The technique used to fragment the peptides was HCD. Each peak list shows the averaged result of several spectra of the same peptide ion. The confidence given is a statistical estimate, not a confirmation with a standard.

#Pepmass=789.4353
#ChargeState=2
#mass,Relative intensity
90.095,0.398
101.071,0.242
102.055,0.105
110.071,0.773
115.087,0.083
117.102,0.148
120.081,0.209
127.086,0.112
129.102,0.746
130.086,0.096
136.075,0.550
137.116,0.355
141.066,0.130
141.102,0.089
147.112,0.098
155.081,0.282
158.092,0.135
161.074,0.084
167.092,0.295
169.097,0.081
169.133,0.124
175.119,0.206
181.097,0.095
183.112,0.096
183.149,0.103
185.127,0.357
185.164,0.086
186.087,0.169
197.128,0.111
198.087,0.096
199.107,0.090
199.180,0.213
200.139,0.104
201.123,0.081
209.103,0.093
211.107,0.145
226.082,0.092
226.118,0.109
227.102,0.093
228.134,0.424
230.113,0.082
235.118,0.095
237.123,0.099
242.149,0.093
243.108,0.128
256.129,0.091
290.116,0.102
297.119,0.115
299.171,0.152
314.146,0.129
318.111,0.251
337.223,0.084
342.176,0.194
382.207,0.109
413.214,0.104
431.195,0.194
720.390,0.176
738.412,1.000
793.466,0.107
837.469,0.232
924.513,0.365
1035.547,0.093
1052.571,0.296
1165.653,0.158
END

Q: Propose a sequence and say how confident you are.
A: VQNALQSVPGVTQAR(+10.01)
Conf.: high

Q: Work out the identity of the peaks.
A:
  101.071 imm(Q)
  185.127 y1+
  200.139 a2+
  211.107 b2-NH3+
  228.134 b2+
  299.171 internal NAL
  314.146 internal QNA
  342.176 b3+
  413.214 b4+
  738.412 y7+
  924.513 y9+
  1035.547 y10-NH3+
  1052.571 y10+
  1165.653 y11+

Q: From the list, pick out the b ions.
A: b2, b3 and b4.

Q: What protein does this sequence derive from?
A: Copper-exporting P-type ATPase (copA, Q59385), residues 117 to 131.